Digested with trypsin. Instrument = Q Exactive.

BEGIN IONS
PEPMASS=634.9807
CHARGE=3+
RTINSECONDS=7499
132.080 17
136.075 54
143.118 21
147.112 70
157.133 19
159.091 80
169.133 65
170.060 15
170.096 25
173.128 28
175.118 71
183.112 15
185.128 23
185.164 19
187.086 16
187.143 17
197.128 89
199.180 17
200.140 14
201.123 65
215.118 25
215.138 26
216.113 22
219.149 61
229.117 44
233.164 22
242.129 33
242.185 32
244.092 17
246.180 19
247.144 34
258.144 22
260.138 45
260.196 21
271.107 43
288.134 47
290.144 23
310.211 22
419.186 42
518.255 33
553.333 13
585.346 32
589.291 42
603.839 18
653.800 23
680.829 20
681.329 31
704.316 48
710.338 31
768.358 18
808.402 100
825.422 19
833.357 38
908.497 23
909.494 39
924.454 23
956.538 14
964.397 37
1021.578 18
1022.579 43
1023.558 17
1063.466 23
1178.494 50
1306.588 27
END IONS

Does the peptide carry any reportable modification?
No modification to report.

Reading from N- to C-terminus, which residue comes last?
It is arginine (R).

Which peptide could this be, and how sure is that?
WTPVIKDVMEDAVEDR 99%

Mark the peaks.
175.118	y1
290.144	y2
419.186	y3
518.255	y4
589.291	y5
704.316	y6
833.357	y7
964.397	y8
1063.466	y9
1178.494	y10
1306.588	y11
653.800	y11^2+
710.338	y12^2+
808.402	y14^2+
288.134	b2
260.138	a2
310.211	internal-PVI
553.333	internal-PVIKD
159.091	W immonium

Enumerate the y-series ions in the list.
y1, y2, y3, y4, y5, y6, y7, y8, y9, y10, y11, y12 and y14.